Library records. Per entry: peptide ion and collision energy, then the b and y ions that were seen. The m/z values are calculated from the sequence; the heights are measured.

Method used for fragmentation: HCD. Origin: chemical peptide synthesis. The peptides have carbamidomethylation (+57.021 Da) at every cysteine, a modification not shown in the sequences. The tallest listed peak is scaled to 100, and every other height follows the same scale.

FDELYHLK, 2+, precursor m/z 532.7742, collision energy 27
147.113	16	y1+
260.197	22	y2+
263.103	100	b2+
392.145	45	b3+
397.256	31	y3+
401.727	13	y6++
403.179	2	b6++
459.240	24	y7++
505.229	9	b4+
560.319	56	y4+
668.293	2	b5+
673.403	36	y5+
802.446	71	y6+
805.352	8	b6+
917.473	57	y7+

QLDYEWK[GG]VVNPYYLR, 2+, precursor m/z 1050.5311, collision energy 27
175.119	11	y1+
242.150	7	b2+
288.203	13	y2+
357.177	8	b3+
451.266	12	y3+
520.240	7	b4+
633.354	3	y9++
649.283	17	b5+
711.382	92	y5+
726.393	21	y10++
790.915	5	y11++
825.425	100	y6+
835.362	10	b6+
872.446	13	y12++
924.494	74	y7+
929.960	10	y13++
1023.562	92	y8+
1077.500	14	b7+
1176.568	12	b8+
1265.700	57	y9+
1275.637	12	b9+
1389.680	7	b10+
1451.779	50	y10+
1580.822	18	y11+
1743.885	8	y12+
1858.912	6	y13+

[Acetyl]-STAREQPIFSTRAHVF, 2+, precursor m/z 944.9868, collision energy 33
231.098	5	b2+
302.135	14	b3+
402.214	22	y3+
458.236	36	b4+
473.251	9	y4+
587.278	32	b5+
587.822	8	y10++
629.352	11	y5+
708.865	51	b12++
715.337	39	b6+
730.399	24	y6+
744.384	11	b13++
794.423	8	y13++
812.913	65	b14++
817.432	27	y7+
829.942	12	y14++
862.447	70	b15++
925.474	32	b8+
964.500	29	y8+
1072.542	22	b9+
1159.574	8	b10+
1174.637	100	y10+
1302.695	28	y11+
1431.738	28	y12+

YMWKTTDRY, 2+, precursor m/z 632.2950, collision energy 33
182.081	1	y1+
295.111	16	b2+
338.182	20	y2+
392.203	8	y6++
453.209	3	y3+
481.190	3	b3+
485.243	23	y7++
541.758	4	b8++
550.763	23	y8++
554.257	18	y4+
609.285	1	b4+
655.305	100	y5+
710.333	2	b5+
783.400	72	y6+
969.479	70	y7+
1100.519	7	y8+

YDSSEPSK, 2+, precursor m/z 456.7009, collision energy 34
147.113	19	y1+
234.145	15	y2+
279.098	23	b2+
331.198	100	y3+
460.240	7	y4+
547.272	10	y5+
634.304	57	y6+
749.331	58	y7+

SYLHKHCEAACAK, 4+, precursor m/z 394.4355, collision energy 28
147.113	32	y1+
189.594	6	y3++
218.150	36	y2+
225.112	3	y4++
251.103	25	b2+
260.631	4	y5++
352.496	4	b8+++
364.187	1	b3+
376.175	10	b9+++
378.181	68	y3+
404.518	78	y10+++
442.213	100	y11+++
449.218	64	y4+
463.719	4	b7++
473.697	32	y8++
496.568	79	y12+++
501.246	6	b4+
520.255	53	y5+
537.745	46	y9++
563.759	38	b9++
606.274	69	y10++
649.297	11	y6+
662.816	11	y11++
679.292	3	b11++
809.328	10	y7+
946.387	17	y8+

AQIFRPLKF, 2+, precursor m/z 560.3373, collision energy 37
166.086	15	y1+
200.103	79	b2+
294.181	13	y2+
313.187	7	b3+
404.247	1	y6++
460.789	3	y7++
504.318	8	y4+
616.357	10	b5+
660.419	16	y5+
713.409	2	b6+
807.488	61	y6+
826.493	11	b7+
920.572	100	y7+
954.588	8	b8+
1048.630	3	y8+

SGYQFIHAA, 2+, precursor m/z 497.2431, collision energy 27
145.061	22	b2+
161.092	10	y2+
298.151	70	y3+
308.124	32	b3+
343.685	7	y6++
411.235	36	y4+
417.201	12	b7++
425.216	39	y7++
436.183	14	b4+
453.727	2	y8++
558.303	100	y5+
583.251	7	b5+
686.362	79	y6+
696.335	3	b6+
833.394	4	b7+
849.425	25	y7+
906.447	16	y8+

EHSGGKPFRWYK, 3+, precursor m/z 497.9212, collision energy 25
147.113	9	y1+
267.109	29	b2+
310.176	3	y2+
448.742	15	y6++
569.811	21	y9++
613.327	100	y10++
673.325	9	b11++
896.478	12	y6+

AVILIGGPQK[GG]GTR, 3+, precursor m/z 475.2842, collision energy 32
171.113	44	b2+
175.119	6	y1+
276.167	4	y2+
284.197	25	b3+
333.188	31	y3+
397.281	7	b4+
400.722	67	y6++
429.233	43	y7++
457.744	56	y8++
514.286	48	y9++
570.828	10	y10++
575.326	20	y4+
627.370	3	y11++
703.385	8	y5+
800.437	20	y6+
857.459	20	y7+
914.480	100	y8+
1027.564	28	y9+
1140.648	3	y10+